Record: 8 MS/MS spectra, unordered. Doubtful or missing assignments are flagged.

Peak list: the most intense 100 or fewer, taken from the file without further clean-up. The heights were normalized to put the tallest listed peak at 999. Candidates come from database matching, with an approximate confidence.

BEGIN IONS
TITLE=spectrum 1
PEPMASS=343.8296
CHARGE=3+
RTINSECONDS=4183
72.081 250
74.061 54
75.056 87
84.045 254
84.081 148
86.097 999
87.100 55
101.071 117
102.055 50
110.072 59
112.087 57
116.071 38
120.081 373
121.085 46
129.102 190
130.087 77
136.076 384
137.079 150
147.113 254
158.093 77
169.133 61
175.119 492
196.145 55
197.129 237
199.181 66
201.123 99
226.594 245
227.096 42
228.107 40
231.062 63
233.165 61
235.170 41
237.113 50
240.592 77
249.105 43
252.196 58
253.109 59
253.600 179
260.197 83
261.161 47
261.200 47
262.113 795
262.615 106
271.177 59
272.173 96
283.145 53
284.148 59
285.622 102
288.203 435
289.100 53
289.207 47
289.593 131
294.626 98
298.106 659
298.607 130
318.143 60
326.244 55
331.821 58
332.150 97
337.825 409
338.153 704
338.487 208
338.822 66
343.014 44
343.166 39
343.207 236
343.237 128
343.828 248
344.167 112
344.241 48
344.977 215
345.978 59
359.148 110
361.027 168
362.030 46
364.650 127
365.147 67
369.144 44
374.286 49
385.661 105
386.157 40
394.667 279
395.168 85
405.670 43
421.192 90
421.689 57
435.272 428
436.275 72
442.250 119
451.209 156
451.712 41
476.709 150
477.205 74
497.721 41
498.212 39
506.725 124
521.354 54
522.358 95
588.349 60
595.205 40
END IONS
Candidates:
  QLAEDFLR plus a calcium ion in place of two protons (+37.947 Da), site not determined - probable
Fragment ions:
  84.045 imm(Q-17)
  86.097 imm(L/I)
  87.100 imm(L/I) M+1
  101.071 a1
  112.087 imm(R-17)
  120.081 imm(F)
  121.085 imm(F) M+1
  158.093 y1-17
  175.119 y1
  271.177 y2-17
  288.203 y2
  289.207 y2 M+1
  337.825 precursor-18^3+
  338.153 precursor-17^3+
  338.487 precursor-17^3+ M+1
  338.822 precursor-17^3+ M+2
  343.828 precursor^3+
  359.148 y5^2+
  385.661 y6-18^2+
  386.157 y6-17^2+
  394.667 y6^2+
  395.168 y6^2+ M+1
  435.272 y3
  436.275 y3 M+1
  451.209 y7^2+
  451.712 y7^2+ M+1
  595.205 b5

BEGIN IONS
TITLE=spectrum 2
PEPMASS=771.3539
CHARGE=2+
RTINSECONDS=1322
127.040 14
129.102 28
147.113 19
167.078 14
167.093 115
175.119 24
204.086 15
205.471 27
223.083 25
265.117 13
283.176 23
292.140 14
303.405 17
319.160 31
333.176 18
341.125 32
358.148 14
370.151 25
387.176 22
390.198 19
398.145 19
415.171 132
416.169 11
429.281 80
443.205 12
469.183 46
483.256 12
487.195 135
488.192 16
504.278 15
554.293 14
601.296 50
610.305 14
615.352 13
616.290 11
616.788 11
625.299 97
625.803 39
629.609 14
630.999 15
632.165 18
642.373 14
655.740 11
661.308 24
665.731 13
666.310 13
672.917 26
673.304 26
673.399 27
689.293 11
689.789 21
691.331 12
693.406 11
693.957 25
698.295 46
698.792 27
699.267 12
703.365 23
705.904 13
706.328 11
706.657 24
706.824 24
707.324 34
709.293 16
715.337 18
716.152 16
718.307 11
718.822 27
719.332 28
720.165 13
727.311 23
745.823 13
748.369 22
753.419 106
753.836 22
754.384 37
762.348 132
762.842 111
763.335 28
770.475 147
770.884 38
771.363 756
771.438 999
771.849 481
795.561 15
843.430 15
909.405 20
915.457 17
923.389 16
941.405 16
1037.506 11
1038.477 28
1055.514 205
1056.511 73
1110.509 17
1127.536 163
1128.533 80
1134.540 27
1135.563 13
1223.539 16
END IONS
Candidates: no reliable match

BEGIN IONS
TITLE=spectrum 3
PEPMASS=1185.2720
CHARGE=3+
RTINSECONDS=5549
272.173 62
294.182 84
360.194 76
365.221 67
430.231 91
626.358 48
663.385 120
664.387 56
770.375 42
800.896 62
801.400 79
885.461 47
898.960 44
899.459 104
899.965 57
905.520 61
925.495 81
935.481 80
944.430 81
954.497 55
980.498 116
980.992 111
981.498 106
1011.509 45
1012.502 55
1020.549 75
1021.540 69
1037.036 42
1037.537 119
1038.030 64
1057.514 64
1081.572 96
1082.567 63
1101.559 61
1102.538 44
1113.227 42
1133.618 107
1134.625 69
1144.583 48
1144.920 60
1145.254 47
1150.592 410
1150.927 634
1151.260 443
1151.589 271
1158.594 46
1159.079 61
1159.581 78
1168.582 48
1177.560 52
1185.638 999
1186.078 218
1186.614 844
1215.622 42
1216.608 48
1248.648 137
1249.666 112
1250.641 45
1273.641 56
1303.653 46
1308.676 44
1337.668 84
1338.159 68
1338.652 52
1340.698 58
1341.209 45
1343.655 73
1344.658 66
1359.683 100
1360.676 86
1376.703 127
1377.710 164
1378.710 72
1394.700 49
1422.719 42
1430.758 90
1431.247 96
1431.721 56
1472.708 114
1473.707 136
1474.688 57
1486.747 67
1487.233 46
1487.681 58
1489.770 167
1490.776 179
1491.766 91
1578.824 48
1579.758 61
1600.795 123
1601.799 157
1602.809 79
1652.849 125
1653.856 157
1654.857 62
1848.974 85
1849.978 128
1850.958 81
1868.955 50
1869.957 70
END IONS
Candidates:
  (+57.02)-IPYSEPMPLSFEEKPVYIQDLDEIGQLAFK - outside chance
  IPYSEPMPLSFE(+57.02)EKPVYIQDLDEIGQLAFK - outside chance
  IPYSEPMPLSFEE(+57.02)KPVYIQDLDEIGQLAFK - outside chance
  IPYSEPMPLSFEEK(+57.02)PVYIQDLDEIGQLAFK - outside chance
The doubt is over which residue is modified.
Fragment ions (best match):
  294.182 y2
  360.194 int(PVY)
  365.221 y3
  663.385 y6
  664.387 y6 M+1
  905.520 y8
  1020.549 y9
  1133.618 y10
  1134.625 y10 M+1
  1144.583 b19-18^2+
  1248.648 y11
  1359.683 y12-17
  1360.676 y12-17 M+1
  1376.703 y12
  1377.710 y12 M+1
  1378.710 y12 M+2
  1474.688 b25^2+
  1489.770 y13
  1490.776 y13 M+1
  1491.766 y13 M+2
  1652.849 y14
  1653.856 y14 M+1
  1654.857 y14 M+2
  1848.974 y16
  1849.978 y16 M+1

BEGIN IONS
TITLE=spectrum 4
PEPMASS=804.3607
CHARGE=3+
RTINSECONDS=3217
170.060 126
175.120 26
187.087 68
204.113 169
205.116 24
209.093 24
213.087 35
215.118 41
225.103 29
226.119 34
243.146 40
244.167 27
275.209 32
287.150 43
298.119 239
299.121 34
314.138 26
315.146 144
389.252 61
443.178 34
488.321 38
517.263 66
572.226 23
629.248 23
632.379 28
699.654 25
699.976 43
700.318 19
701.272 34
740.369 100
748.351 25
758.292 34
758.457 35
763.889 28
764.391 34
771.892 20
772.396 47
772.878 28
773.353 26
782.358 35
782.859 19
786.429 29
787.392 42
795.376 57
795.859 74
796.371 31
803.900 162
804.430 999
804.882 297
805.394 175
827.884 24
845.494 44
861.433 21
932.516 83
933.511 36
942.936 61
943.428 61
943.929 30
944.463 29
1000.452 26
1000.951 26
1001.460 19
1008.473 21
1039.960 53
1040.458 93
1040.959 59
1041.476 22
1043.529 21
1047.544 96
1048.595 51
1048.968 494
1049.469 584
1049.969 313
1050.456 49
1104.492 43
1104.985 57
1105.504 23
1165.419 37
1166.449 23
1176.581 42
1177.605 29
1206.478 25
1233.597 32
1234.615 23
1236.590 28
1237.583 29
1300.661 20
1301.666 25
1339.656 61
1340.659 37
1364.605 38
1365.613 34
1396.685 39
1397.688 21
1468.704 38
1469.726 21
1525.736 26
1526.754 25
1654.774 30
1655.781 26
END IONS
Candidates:
  WQPDTEE(+57.02)EYEDSSGNVVNKK - uncertain
  WQPDTEEE(+57.02)YEDSSGNVVNKK - outside chance
  WQPDTEEEYE(+57.02)DSSGNVVNKK - outside chance
The doubt is over which residue is modified.
Fragment ions (best match):
  213.087 int(PD)
  226.119 int(QP)
  243.146 int(NK)
  275.209 y2
  287.150 a2
  298.119 b2-17
  299.121 b2-17 M+1
  314.138 int(PDT)
  315.146 b2
  389.252 y3
  443.178 int(PDTE)
  488.321 y4
  629.248 int(PDTEE(+57.02))
  699.654 y18^3+
  758.292 int(PDTEE(+57.02)E)
  758.457 y7
  827.884 y14^2+
  845.494 y8
  932.516 y9
  933.511 y9 M+1
  942.936 y16^2+
  1000.452 y17^2+
  1000.951 y17^2+ M+1
  1001.460 y17^2+ M+2
  1039.960 y18-18^2+
  1040.458 y18-17^2+
  1040.959 y18-17^2+ M+1
  1047.544 y10
  1048.968 y18^2+
  1049.469 y18^2+ M+1
  1049.969 y18^2+ M+2
  1104.492 y19-17^2+
  1104.985 y19-17^2+ M+1
  1176.581 y11
  1339.656 y12
  1340.659 y12 M+1
  1468.704 y13
  1654.774 y14
  1655.781 y14 M+1

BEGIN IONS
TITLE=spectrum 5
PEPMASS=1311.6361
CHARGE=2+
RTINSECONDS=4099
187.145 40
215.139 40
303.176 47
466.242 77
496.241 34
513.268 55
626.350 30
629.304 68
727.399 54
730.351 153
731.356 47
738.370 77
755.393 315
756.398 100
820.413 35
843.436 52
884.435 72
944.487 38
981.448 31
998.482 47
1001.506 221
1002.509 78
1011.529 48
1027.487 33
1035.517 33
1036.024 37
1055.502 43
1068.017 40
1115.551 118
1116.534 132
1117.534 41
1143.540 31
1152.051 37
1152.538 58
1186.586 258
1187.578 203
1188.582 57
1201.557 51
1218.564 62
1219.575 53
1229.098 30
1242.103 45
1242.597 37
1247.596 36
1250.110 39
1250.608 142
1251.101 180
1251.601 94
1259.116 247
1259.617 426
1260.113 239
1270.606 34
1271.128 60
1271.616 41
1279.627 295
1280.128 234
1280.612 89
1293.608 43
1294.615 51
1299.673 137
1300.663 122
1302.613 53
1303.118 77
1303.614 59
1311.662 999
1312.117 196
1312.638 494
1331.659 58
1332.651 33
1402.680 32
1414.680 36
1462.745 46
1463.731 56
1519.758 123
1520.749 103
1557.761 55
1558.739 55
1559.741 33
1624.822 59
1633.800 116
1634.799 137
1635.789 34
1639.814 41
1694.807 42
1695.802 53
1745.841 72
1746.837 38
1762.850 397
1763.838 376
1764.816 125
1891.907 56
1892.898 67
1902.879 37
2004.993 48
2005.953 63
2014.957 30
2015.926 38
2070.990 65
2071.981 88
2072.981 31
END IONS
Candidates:
  LFYLSGM(+15.99)VHGEYQNQEIHNLGR selected as M+1 - outside chance
  LFYLSGM(+15.99)VHGEYQN(+0.98)QEIHNLGR - outside chance
  LFYLSGM(+15.99)VHGEYQ(+0.98)NQEIHNLGR - outside chance
A deamidated peptide is hard to tell from a heavier isotope of the unmodified one.
Fragment ions (best match):
  1186.586 b20-18^2+
  1250.608 b11
  1251.601 b11 M+1
  1302.613 precursor-17^2+
  1303.118 precursor-17^2+ M+1
  1303.614 precursor-17^2+ M+2
  1557.761 y13
  1694.807 y14
  1695.802 y14 M+1

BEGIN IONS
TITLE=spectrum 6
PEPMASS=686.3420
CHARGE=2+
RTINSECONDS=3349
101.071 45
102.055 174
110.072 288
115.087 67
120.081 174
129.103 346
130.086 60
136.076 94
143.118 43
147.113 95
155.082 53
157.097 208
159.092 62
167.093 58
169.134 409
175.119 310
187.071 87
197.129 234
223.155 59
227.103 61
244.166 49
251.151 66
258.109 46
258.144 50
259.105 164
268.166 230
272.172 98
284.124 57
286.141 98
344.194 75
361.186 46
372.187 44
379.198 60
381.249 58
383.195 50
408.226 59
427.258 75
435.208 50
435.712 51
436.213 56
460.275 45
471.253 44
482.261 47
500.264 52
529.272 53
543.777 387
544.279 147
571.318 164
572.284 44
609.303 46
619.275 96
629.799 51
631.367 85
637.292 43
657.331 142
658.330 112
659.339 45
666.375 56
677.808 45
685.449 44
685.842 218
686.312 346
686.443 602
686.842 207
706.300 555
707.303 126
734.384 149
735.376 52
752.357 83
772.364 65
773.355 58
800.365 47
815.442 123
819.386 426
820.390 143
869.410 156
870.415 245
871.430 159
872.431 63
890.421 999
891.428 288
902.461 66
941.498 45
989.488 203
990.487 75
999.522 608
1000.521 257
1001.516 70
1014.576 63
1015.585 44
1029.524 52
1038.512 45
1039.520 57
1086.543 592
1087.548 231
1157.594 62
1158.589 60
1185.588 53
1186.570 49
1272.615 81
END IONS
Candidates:
  VGEPVALSEEE(+57.02)R - outside chance
  VGEPVALSE(+57.02)EER - outside chance
  VGEPVALSEE(+57.02)ER - outside chance
The doubt is over which residue is modified.
Fragment ions (best match):
  102.055 imm(E)
  129.103 a2
  157.097 b2
  169.134 int(PV-28)
  175.119 y1
  187.071 int(GE)
  197.129 int(PV)
  227.103 int(EP)
  258.144 a3
  268.166 int(PVA)
  284.124 int(GEP)
  286.141 b3
  361.186 y2
  381.249 int(PVAL)
  383.195 b4
  482.261 b5
  543.777 y9^2+
  544.279 y9^2+ M+1
  619.275 y4
  666.375 b7
  706.300 y5
  707.303 y5 M+1
  819.386 y6
  820.390 y6 M+1
  890.421 y7
  891.428 y7 M+1
  989.488 y8
  990.487 y8 M+1
  1086.543 y9
  1087.548 y9 M+1
  1272.615 y11

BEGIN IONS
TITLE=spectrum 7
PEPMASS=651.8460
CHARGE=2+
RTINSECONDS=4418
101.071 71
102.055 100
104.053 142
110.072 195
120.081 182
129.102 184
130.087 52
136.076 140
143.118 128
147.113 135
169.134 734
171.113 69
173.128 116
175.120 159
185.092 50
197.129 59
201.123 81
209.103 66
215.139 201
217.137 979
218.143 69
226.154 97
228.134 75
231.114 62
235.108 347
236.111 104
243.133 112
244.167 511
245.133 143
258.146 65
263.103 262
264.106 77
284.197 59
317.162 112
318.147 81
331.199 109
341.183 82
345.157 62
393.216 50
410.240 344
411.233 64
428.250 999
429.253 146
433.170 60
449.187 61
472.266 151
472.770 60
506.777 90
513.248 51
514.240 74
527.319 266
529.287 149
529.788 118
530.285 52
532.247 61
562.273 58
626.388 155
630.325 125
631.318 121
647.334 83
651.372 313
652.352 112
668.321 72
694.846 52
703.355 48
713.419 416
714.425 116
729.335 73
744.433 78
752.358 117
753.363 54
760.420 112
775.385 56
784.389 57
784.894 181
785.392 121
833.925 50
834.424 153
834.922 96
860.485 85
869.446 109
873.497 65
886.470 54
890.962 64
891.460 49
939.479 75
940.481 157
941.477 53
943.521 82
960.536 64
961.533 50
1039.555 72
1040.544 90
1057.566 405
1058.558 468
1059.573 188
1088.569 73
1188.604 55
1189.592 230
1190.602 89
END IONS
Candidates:
  IMN(-17.03)TFSVVPSPK - favoured
Fragment ions:
  104.053 imm(M)
  120.081 imm(F)
  129.102 y1-18
  130.087 y1-17
  147.113 y1
  169.134 int(VP-28)
  185.092 int(PS)
  197.129 int(VP)
  217.137 a2
  218.143 a2 M+1
  226.154 y2-18
  235.108 int(FS)
  236.111 int(FS) M+1
  244.167 y2
  245.133 b2
  331.199 y3
  410.240 y4-18
  428.250 y4
  429.253 y4 M+1
  433.170 int(N(-17.03)TFS)
  472.266 y9-18^2+
  472.770 y9-18^2+ M+1
  527.319 y5
  626.388 y6
  713.419 y7
  714.425 y7 M+1
  860.485 y8
  943.521 y9-18
  1040.544 y10-18
  1058.558 y10
  1189.592 y11
  1190.602 y11 M+1

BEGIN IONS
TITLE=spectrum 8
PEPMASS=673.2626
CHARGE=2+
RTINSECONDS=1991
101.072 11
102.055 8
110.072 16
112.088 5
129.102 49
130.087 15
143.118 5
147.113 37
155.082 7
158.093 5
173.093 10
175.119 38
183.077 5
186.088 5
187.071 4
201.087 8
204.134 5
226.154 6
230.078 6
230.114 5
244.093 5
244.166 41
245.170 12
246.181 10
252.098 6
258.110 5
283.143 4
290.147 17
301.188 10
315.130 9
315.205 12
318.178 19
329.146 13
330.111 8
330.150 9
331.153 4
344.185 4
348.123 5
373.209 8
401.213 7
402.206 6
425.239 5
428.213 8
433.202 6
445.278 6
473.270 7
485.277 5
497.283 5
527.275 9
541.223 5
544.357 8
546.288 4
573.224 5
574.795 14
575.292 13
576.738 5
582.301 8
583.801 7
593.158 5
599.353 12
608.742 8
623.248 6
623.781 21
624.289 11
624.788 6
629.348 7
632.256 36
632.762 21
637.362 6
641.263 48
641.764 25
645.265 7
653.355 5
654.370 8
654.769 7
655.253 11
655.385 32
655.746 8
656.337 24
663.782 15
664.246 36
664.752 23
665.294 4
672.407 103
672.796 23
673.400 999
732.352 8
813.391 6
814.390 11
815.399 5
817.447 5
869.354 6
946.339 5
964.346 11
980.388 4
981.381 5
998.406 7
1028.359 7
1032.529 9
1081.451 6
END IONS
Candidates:
  EAM(+15.99)EDGEIDGNK plus a sodium ion in place of a proton (+21.982 Da), site not determined - probable
Fragment ions:
  102.055 a1
  129.102 y1-18
  130.087 y1-17
  147.113 y1
  173.093 a2
  183.077 b2-18
  201.087 b2
  318.178 y3
  330.111 b3-18
  348.123 b3
  433.202 y4
  541.223 y10-64^2+
  546.288 y5
  573.224 y10^2+
  608.742 y11^2+
  641.263 precursor-64^2+
  641.764 precursor-64^2+ M+1
  732.352 y7
  869.354 y8
  964.346 b9-64
  980.388 y9-18
  981.381 y9-17
  998.406 y9
  1028.359 b9

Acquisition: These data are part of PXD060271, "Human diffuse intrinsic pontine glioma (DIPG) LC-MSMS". Derived from Homo sapiens. Proteins were subjected to digestion with trypsin. Acquisition details: instrument Q Exactive HF, fragmentation HCD.